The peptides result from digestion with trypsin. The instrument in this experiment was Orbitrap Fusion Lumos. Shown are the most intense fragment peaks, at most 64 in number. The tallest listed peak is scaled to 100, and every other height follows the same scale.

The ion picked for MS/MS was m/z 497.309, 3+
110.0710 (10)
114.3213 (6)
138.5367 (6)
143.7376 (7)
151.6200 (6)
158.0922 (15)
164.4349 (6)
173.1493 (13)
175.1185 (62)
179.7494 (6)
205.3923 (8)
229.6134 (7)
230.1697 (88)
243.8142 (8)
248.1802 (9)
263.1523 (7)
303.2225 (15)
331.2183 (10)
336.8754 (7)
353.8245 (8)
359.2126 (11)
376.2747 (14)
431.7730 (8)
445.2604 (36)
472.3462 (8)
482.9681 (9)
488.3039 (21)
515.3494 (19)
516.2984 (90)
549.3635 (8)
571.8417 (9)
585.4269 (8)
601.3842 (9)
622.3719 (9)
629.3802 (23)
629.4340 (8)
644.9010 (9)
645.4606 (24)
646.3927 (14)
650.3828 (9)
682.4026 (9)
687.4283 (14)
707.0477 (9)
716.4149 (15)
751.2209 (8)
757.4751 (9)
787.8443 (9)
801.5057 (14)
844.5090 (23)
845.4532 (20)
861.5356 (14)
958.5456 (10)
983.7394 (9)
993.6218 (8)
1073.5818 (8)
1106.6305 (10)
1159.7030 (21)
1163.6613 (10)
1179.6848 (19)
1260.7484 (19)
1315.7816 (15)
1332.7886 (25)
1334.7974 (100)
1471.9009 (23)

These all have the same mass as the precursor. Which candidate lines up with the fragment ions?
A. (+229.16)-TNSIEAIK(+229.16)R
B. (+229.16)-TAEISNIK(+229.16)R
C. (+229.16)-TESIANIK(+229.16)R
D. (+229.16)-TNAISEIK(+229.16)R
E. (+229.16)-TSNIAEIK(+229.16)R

Option D. Compare the matched b and y ions: 8 for A, 7 for B, 7 for C, 12 for D and 8 for E.

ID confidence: high
Identified fragments:
* 158.0922 = y1-NH3
* 175.1185 = y1
* 230.1697 = cleaved tag
* 303.2225 = a1
* 331.2183 = b1
* 445.2604 = b2
* 488.3039 = a3
* 515.3494 = y2-NH3
* 516.2984 = b3
* 571.8417 = y8-NH3²⁺
* 601.3842 = a4
* 629.3802 = b4
* 645.4606 = y3
* 687.4283 = int. SEIK(+229.16)
* 716.4149 = b5
* 757.4751 = y4-NH3
* 844.5090 = y5-NH3
* 845.4532 = b6
* 861.5356 = y5
* 958.5456 = b7
* 1159.7030 = y8
* 1315.7816 = b8